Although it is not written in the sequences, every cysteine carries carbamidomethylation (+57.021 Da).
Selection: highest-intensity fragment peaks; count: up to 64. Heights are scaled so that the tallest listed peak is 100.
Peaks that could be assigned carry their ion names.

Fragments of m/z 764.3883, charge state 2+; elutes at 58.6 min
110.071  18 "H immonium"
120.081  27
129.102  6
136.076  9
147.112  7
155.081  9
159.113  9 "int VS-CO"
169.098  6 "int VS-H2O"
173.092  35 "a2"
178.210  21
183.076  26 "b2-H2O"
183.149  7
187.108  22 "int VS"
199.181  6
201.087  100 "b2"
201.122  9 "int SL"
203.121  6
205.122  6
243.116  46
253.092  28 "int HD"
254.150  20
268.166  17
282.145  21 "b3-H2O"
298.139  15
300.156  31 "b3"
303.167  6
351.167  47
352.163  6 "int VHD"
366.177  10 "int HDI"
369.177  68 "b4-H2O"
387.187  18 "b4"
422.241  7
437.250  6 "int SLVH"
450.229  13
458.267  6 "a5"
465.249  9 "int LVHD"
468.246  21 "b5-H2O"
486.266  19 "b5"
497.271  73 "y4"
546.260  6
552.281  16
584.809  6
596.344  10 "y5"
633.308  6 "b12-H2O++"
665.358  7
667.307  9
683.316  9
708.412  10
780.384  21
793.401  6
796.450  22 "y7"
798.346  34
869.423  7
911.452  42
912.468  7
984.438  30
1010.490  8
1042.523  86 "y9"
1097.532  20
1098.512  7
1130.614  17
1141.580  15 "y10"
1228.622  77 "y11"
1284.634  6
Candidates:
1. EAVSVMDSLVHDIL: 0.99
Chemical formula: C66H110N16O23S
Mass error: -2.0 ppm
Share of listed intensity explained: 58%
Neutral mass: 1526.762 Da
Cleavage: one end was not made by the enzyme

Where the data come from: Experimental condition: run type: standard; material: synthetic tryptic peptide pool. MS/MS on Orbitrap Fusion ETD, fragmentation by HCD. The sample consists of synthetic peptides.